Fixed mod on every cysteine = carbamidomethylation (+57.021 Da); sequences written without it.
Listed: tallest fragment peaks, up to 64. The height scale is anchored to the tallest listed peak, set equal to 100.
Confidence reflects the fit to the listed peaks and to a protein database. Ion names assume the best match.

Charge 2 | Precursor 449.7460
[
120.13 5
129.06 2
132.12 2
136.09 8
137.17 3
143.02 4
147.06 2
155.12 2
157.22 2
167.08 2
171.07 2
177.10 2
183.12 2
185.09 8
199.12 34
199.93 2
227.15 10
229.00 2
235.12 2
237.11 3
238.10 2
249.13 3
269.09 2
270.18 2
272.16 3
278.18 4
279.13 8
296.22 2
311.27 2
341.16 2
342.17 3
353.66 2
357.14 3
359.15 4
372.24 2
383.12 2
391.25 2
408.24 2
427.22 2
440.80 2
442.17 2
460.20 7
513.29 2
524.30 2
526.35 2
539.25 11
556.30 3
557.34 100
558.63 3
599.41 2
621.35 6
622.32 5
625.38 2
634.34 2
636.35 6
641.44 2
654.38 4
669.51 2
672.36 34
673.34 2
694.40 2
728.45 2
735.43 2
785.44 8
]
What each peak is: 185.09 (y1 +R[+10.0083]) | 272.16 (y2 +S) | 359.15 (y3 +S) | 460.20 (y4 +T) | 557.34 (y5 +P) | 279.13 (y5²⁺) | 672.36 (y6 +D) | 785.44 (y7 +L) | 227.15 (b2 +LL) | 167.08 (y1-H2O) | 442.17 (y4-H2O) | 539.25 (y5-H2O) | 654.38 (y6-H2O) | 199.12 (a2) | 440.80 (prec-H2O²⁺) | 673.34 (y6 isotope)
Rank 1: LLDPTSSR[+10.0083], 0.99
Molecular formula: C31[13C]6H65N7[15N]4O14 | Calculated monoisotopic mass: 897.4795 Da | Error: -2.3 ppm | Intensity explained: 66% | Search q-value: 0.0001

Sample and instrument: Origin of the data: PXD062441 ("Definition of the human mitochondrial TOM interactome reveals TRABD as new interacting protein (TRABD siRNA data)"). Taxon: Homo sapiens. Sample conditions: strain: HEK293 Flp-In T-REx; material: whole cell lysate; medium: SILAC DMEM high glucose with 10% dialyzed FBS; time: 72 h after siRNA transfection; silac mix: TRABD siRNA versus non-targeting siRNA. Proteins were proteolysed with trypsin. Precursors were fragmented using HCD; instrument: Orbitrap Ascend. The fragment scans are low resolution (about ±0.5 m/z).